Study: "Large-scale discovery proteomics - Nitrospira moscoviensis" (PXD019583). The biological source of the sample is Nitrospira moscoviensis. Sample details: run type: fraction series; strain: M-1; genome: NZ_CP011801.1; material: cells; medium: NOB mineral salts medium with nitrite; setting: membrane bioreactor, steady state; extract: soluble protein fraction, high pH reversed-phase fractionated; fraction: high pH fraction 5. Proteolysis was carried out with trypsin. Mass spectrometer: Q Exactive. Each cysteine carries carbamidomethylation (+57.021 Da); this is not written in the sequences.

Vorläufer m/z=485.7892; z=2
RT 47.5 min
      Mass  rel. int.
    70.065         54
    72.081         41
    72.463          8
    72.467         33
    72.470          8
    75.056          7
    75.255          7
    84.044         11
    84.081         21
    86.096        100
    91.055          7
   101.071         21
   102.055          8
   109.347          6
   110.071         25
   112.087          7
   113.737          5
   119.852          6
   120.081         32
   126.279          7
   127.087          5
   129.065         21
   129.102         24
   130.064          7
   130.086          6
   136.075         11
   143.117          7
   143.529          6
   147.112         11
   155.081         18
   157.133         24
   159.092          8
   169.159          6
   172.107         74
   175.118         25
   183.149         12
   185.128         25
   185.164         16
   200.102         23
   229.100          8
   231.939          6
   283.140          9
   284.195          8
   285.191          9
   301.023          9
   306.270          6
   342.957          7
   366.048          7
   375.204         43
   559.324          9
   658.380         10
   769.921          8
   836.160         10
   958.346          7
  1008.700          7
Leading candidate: GAAIVALPMK
Confidence: 98%
Modifications: none
Formula: C44H79N11O11S
Calculated monoisotopic mass: 969.5681 Da
Intensity explained: 57%
Backbone bonds with an ion: 5 of 9
From protein: 2-C-methyl-D-erythritol 4-phosphate cytidylyltransferase (ispD, A0A0K2GGX3)
Residues the ladder does not order: G1-A2, I4-V5, A6-L7, P8-M9
Assigned peaks: imm. P at 70.065, imm. V at 72.081, imm. K-NH3 at 84.081, imm. L/I at 86.096, a2 at 101.071, b2 at 129.065, y1-H2O at 129.102, y1-NH3 at 130.086, y1 at 147.112, AI-CO internal at 157.133, a3 at 172.107, AI internal at 185.128, b3 at 200.102, PM internal at 229.100, AIV internal at 284.195, y3 at 375.204, y5 at 559.324